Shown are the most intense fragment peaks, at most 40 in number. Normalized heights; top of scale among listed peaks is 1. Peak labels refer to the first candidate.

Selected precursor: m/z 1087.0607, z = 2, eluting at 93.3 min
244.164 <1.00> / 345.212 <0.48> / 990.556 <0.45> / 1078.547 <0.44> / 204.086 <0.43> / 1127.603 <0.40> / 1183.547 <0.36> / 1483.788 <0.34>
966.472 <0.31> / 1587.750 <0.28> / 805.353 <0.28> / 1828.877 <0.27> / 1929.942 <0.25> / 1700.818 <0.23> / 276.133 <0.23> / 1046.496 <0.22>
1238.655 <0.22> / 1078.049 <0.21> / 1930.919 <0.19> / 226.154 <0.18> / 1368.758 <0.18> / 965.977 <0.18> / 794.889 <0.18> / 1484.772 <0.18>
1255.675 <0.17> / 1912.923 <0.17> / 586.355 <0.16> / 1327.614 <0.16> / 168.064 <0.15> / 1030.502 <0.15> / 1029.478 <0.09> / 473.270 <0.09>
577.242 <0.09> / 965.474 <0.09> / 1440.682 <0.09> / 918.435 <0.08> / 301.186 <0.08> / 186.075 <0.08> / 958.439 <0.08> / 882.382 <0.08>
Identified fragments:
mz,ion
226.154,y2-H2O
244.164,y2
345.212,y3
473.270,y4
586.355,y5
805.353,b7
918.435,b8
965.474,b17 2+
965.977,b17 2+ iso1
966.472,y17 2+
990.556,y9
1029.478,b9-NH3
1030.502,y18 2+
1046.496,b9
1078.049,p-H2O 2+
1078.547,p-NH3 2+
1127.603,y10
1183.547,b10
1238.655,y11-NH3
1255.675,y11
1327.614,b12
1368.758,y12
1440.682,b13
1483.788,y13
1587.750,b14
1700.818,b15
1828.877,b16
1912.923,b17-NH3
1929.942,b17
Proposed peptide: LKGEMMDLQHGSLFLQTPK (prob. 99%)
Calculated monoisotopic mass: 2172.1071 Da
Intensity explained: 81%
Cleavages seen: 13 of 18
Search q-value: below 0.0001
Protein: L-lactate dehydrogenase B chain (LDHB, P07195)
Taxon: Homo sapiens
Residues whose order the peaks leave open: G3-M6, G11-S12, P18-K19

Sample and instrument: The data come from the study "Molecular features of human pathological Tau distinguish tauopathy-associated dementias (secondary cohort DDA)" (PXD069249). The sample under study is from Homo sapiens. Digestion: trypsin. Instrument: Q Exactive HF; fragmentation: HCD.